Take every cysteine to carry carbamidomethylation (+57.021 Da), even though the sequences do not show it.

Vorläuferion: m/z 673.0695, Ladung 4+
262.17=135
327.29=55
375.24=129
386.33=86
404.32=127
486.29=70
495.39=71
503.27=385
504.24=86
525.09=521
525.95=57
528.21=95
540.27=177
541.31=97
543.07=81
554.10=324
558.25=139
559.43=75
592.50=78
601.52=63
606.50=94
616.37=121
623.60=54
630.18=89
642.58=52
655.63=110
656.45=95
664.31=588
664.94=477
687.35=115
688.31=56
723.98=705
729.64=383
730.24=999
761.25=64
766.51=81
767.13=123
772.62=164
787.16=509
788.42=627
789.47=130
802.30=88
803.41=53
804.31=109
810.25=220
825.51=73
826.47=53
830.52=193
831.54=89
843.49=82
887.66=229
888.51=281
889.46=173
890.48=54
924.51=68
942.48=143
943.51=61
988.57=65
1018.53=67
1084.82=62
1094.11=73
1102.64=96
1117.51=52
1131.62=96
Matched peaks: y9++ 495.39 | y15++ 787.16 | y15+++ 525.09 | y16++ +S 830.52 | y16+++ 554.10 | y17+++ +D 592.50 | y18+++ +L 630.18 | y22+++ 772.62 | y23+++ +I 810.25 | b2 +FN 262.17 | b3 +I 375.24 | b4 +Q 503.27 | b6 +PS 687.35 | b7 +D 802.30 | b10 +LDS 1117.51 | b6 isotope 688.31 | b7 isotope 803.41
Suggested sequence: FNIQPSDLDSPQGEGDIKEDDKGGK
Probability: 90%
Elemental formula: C113H177N31O45
Mass error: -1.0 ppm
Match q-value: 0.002
From protein: FYN-binding protein (A0A8W8JQ02)
Residues: 538-562
Taxon: Magallana gigas

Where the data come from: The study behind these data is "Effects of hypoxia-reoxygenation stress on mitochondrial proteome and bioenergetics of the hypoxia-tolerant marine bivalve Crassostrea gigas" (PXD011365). This one is from Magallana gigas. Recorded for this sample: material: gill mitochondria; extract: phosphoprotein-enriched mitochondrial proteins. Digestion was done with trypsin. Expect fragment mass errors of up to 0.5 m/z.